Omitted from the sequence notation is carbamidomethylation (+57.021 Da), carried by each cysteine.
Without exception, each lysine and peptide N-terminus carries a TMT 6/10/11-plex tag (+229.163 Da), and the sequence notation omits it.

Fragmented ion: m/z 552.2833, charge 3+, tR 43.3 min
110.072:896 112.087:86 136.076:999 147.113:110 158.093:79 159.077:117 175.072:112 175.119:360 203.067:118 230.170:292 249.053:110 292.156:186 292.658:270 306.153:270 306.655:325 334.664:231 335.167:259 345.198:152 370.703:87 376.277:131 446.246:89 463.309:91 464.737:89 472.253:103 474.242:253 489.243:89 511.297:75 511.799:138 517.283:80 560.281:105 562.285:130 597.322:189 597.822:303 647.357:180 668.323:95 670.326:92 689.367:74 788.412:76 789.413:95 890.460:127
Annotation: 175.119: y1; 489.243: y4; 560.281: y5; 345.198: b1; 474.242: b2; 306.153: b3(2+); 668.323: b4; 334.664: b4(2+); 158.093: y1-NH3; 446.246: a2; 110.072: H immonium; 112.087: R-NH3 immonium; 230.170: intact tag
Interpretation: DEHGVTGAVAGQER, 0.99
Formula: C65[13C]4H112N21[15N]O25 | Calculated monoisotopic mass: 1653.8274 Da | Share of listed intensity explained: 39% | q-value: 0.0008 | From protein: Zinc finger 30C (zf30C, O44122) | Location: 80-93 | Residues the ladder does not order: V5-V9, G11-E13

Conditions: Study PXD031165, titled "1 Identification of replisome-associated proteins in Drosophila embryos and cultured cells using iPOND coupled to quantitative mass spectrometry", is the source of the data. Species of origin: Drosophila melanogaster. The sample: extract: iPOND streptavidin pull-down of EdU-labelled nascent chromatin; multiplexed conditions: EdU pulse and thymidine chase replicates. The proteins were cleaved with trypsin. MS2 fragmentation method: HCD.